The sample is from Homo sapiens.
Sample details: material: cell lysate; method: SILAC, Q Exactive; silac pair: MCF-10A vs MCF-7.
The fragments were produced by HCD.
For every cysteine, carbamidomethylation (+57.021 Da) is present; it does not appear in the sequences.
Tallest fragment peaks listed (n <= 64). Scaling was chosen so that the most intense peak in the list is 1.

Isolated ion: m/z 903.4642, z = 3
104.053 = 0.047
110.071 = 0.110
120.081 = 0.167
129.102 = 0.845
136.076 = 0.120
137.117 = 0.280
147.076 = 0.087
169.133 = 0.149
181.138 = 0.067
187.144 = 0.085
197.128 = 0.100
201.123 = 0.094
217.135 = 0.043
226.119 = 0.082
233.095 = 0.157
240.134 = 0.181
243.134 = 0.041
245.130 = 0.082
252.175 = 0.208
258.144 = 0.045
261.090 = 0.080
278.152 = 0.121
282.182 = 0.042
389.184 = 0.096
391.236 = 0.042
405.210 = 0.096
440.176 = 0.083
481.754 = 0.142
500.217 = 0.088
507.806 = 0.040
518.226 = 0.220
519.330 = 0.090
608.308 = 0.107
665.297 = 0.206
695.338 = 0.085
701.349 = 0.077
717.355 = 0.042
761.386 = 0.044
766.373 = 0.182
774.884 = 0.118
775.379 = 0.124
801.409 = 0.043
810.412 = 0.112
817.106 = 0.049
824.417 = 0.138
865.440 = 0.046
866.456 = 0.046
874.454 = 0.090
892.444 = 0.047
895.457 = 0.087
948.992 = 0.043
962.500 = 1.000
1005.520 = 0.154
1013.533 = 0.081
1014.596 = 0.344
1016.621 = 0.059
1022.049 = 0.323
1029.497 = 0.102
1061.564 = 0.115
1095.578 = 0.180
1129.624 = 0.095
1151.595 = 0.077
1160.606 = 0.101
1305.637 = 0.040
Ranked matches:
- MEKEFPGFLENQKDPLAVDKIMK isolated at M+1 | strong, 90%
Molecular formula: C122H195N29O36S2; Calculated monoisotopic mass: 2706.3761 Da; Matched intensity: 40%; From protein: Protein S100-A10 (S100A10, P60903); Residues: 35-57; Taxon: Homo sapiens; Measured neutral mass: 2707.371 Da (M+1 peak)
Annotation: 104.05 = immonium M | 120.08 = immonium F | 129.10 = y1-H2O | 233.10 = a2 | 261.09 = b2 | 278.15 = y2 | 282.18 = internal PLA | 389.18 = b3 | 391.24 = y3 | 405.21 = internal KEF | 500.22 = b4-H2O | 507.81 = y9++ | 518.23 = b4 | 519.33 = y4 | 665.30 = b5 | 1013.53 = y18-NH3++ | 1014.60 = y9 | 1022.05 = y18++ | 1095.58 = y19++ | 1129.62 = y10 | 1151.60 = y20-NH3++